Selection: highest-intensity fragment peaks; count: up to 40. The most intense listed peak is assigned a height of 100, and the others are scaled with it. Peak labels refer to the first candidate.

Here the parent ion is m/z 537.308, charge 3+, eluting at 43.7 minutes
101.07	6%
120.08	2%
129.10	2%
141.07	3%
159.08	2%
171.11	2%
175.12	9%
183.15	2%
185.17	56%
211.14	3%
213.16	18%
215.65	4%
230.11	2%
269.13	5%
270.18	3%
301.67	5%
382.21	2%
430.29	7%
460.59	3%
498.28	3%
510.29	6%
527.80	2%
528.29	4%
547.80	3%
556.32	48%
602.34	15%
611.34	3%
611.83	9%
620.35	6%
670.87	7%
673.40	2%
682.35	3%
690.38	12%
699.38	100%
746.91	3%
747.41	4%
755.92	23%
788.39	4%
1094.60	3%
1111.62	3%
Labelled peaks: 175.12 y1; 430.29 y3; 215.65 y3^2; 602.34 y5; 301.67 y5^2; 788.39 y7; 1111.62 y10; 556.32 y10^2; 620.35 y11^2; 670.87 y12^2; 699.38 y13^2; 755.92 y14^2; 213.16 b2; 270.18 b3; 528.29 y4-NH3; 1094.60 y10-NH3; 547.80 y10-NH3^2; 611.34 y11-H2O^2; 611.83 y11-NH3^2; 690.38 y13-H2O^2; 746.91 y14-H2O^2; 747.41 y14-NH3^2; 185.17 a2; 141.07 internal-GT-H2O; 159.08 internal-GT; 171.11 internal-LG; 183.15 internal-PL-CO; 211.14 internal-PL; 230.11 internal-TQ; 510.29 internal-PLLAD; 101.07 imm(Q)
Putative peptide: VLGTQPLLADGDVRR
Confidence in the match: confident
Runners-up: n/a
Monoisotopic mass: 1608.8948 Da; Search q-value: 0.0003; Source protein: Large ribosomal subunit protein bL35 (rpmI, A0ABT6TK17); Neutral mass: 1608.902 Da; Residues the ladder does not order: P6-L8, A9-D10, G11-D12, V13-R14

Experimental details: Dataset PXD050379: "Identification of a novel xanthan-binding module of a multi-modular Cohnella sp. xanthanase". The material is from Cohnella sp. Sample conditions: strain: 56 VKM B-36720; genome: JAZDQE000000000; material: culture supernatant (secretome); extract: in-gel tryptic digest. Digestion enzyme: trypsin. For these measurements the instrument was Q Exactive HF and fragmentation was done by HCD.